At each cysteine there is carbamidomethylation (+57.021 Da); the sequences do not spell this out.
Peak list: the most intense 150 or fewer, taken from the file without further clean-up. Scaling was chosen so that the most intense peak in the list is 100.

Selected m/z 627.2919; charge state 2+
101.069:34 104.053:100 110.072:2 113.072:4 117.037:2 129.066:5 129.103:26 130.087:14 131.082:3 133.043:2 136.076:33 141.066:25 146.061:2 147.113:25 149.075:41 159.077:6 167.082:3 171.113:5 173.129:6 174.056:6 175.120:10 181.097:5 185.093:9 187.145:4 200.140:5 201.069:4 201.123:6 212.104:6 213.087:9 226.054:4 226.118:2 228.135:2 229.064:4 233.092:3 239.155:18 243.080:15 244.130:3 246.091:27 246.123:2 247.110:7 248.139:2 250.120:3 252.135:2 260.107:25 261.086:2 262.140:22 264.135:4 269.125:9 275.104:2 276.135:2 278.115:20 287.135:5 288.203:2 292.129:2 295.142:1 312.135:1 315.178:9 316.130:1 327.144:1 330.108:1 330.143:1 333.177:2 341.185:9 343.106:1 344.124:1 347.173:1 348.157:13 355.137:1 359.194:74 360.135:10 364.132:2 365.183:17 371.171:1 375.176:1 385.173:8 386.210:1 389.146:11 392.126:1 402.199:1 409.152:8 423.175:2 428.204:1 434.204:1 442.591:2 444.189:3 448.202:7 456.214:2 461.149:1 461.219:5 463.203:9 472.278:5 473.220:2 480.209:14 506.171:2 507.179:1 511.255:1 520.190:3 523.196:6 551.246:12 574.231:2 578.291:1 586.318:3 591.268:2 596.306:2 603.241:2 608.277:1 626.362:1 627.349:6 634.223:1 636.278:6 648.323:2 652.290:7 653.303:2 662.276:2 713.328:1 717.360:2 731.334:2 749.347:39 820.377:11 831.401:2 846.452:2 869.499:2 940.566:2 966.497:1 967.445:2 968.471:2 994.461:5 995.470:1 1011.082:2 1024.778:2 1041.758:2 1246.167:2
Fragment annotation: M immonium (104.053), y1-H2O (129.103), y1-NH3 (130.087), Y immonium (136.076), y1 (147.113), b2-NH3 (243.080), y2-H2O (244.130), b2 (260.107), y2 (262.140), y3-H2O (341.185), y3 (359.194), internal NMN (360.135), internal YNM (409.152), b3 (423.175), y4 (472.278), internal NMNI (473.220), b4-NH3 (520.190), internal YNMN (523.196), y5 (586.318), y6 (717.360), y7 (831.401), y8 (994.461), y8+i (995.470)
Candidate: MQYNMNIPDK
Probability: 99%
PTMs: none | Chemical formula: C53H84N14O17S2 | Mass error: +8.9 ppm | Matched intensity: 41% | Backbone bonds with an ion: 8 of 9 | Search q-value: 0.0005

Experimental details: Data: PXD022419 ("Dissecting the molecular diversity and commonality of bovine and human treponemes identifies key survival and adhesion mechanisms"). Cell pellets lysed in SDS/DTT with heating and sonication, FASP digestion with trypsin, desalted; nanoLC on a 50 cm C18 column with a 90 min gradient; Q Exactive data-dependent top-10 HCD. Conditions of this sample: organism: Treponema sp. T19; material: cell pellet. Proteins were digested with trypsin. Instrument = Q Exactive.